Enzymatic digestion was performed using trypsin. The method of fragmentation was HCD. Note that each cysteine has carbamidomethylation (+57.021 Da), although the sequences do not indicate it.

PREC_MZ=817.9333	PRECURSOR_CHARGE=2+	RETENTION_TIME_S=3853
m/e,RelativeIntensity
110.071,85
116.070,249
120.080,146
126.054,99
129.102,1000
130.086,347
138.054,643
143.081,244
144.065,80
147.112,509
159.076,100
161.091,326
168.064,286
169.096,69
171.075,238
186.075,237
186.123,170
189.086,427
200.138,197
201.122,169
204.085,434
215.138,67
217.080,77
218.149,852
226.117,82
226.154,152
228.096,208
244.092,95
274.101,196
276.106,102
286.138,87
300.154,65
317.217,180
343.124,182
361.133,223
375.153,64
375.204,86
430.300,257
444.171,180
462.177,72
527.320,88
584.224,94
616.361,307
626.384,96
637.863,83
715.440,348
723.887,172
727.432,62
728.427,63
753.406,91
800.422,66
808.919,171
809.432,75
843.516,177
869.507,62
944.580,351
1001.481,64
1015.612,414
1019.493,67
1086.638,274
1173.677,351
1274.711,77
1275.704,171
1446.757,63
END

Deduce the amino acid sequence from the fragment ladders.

Precursor neutral mass is 1633.852 Da (m/z 817.9333, charge state 2+).

y series, read from the C-terminus, beginning at water plus a proton (19.018):
y1 147.112: +128.094 = K
y2 218.149: +71.037 = A
y3 317.217: +99.068 = V
y4 430.300: +113.083 = L/I
y? 616.361: +186.061 = a gap that may be W, or A + D, or E + G (this step gives no order)
y? 715.440: +99.079 = V
y? 843.516: +128.076 = K
y? 944.580: +101.064 = T
y? 1015.612: +71.032 = A
y? 1086.638: +71.026 = A
y? 1173.677: +87.039 = S
y? 1274.711: +101.034 = T
y? 1446.757: +172.046 = a gap that may be D + G (this step gives no order)
Beyond the last y ion, up to the whole peptide (MH+): 188.10 = residues not identified by this step

b series, read from the N-terminus, starting from a proton (1.007):
b2 189.086: +188.079 = a gap that may be G + M, or S + T (this step gives no order)
b4 361.133: +172.047 = a gap that may be D + G (this step gives no order)
b5 462.177: +101.044 = T
b? 1019.493: +557.316 = residues not identified by this step

The steps fix (188.079 Da)(172.047 Da)TSAATKV(186.061 Da)LVAK, where a mass stands for residues that they leave open. Each L may be isoleucine.

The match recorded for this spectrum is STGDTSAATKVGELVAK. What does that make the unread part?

Gap 188.079 -> ST (188.080)
Gap 172.047 -> GD (172.048)
Gap 186.061 -> GE (186.064)
Whole peptide: calculated 1633.852 Da, measured 1633.852.

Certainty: 99%
Peak identities: 129.102 = y1-H2O, 218.149 = y2, 147.112 = y1, 189.086 = b2, 1015.612 = y10, 1173.677 = y12, 944.580 = y9, 715.440 = y7, 130.086 = y1-NH3, 161.091 = a2, 616.361 = y6, 1086.638 = y11, 430.300 = y4, 143.081 = AA internal, 171.075 = b2-H2O, 361.133 = b4, 228.096 = b3-H2O, 200.138 = y2-H2O, 274.101 = TGD internal, 343.124 = b4-H2O, 317.217 = y3, 444.171 = b5-H2O, 843.516 = y8, 723.887 = y15++, 808.919 = parent-H2O++, 201.122 = y2-NH3, 159.076 = TG internal, 286.138 = VGE internal, 637.863 = y13++, 1274.711 = y13, 217.080 = DT internal, 809.432 = parent-NH3++, 462.177 = b5, 1019.493 = b11, 300.154 = GEL internal, 1001.481 = b11-H2O, 1446.757 = y15